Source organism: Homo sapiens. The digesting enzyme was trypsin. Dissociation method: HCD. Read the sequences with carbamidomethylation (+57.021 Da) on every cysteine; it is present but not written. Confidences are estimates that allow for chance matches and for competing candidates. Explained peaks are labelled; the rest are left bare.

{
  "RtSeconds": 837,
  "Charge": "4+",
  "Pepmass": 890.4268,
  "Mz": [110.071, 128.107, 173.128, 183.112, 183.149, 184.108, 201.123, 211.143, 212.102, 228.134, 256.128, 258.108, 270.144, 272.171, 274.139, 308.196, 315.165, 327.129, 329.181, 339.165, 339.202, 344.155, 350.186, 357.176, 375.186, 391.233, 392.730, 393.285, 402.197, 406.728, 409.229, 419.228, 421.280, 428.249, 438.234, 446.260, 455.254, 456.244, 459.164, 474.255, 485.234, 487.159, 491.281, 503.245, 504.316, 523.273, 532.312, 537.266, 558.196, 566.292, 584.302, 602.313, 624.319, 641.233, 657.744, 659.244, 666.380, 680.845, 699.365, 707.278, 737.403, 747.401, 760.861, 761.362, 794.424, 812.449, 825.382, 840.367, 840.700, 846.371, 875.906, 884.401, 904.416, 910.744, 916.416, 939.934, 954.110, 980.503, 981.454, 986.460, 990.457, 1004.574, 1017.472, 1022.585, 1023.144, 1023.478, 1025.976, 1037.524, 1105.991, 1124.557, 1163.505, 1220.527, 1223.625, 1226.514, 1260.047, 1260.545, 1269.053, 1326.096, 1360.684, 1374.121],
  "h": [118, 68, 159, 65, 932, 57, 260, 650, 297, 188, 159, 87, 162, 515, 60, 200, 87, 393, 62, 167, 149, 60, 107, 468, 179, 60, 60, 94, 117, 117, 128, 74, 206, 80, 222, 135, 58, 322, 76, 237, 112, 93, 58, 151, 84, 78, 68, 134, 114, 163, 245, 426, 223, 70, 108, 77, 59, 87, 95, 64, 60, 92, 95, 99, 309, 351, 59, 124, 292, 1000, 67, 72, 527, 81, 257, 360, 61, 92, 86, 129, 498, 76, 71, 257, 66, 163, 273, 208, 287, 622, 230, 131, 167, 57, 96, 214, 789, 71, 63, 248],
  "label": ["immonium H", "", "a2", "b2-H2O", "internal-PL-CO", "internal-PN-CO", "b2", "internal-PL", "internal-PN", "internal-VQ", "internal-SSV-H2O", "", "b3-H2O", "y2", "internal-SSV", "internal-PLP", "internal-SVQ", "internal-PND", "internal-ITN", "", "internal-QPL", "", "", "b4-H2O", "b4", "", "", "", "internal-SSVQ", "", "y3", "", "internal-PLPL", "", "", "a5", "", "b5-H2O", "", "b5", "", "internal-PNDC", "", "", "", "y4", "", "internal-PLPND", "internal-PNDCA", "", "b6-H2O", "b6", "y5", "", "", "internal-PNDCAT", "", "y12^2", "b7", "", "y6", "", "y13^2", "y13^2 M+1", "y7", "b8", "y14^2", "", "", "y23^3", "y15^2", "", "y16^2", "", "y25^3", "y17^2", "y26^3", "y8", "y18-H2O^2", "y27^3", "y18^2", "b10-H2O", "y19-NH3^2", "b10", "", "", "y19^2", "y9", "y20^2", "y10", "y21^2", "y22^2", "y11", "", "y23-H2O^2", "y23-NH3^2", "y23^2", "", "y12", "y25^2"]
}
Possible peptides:
* VTSSVQPLPLPNDCATAGTECHVSGWGITNHPR	99%
Modifications: only the fixed ones; Molecular formula: C151H236N46O50S2; Calculated monoisotopic mass: 3557.6780 Da; Precursor mass error: +0.0 ppm; Intensity explained: 83%; Bond coverage: 28 of 32; Source protein: Kallikrein-12 (KLK12, Q9UKR0); Protein positions: 120-152; Protein's organism: Homo sapiens; Stretches of unproven order: V1-T2, P9-L10, P32-R33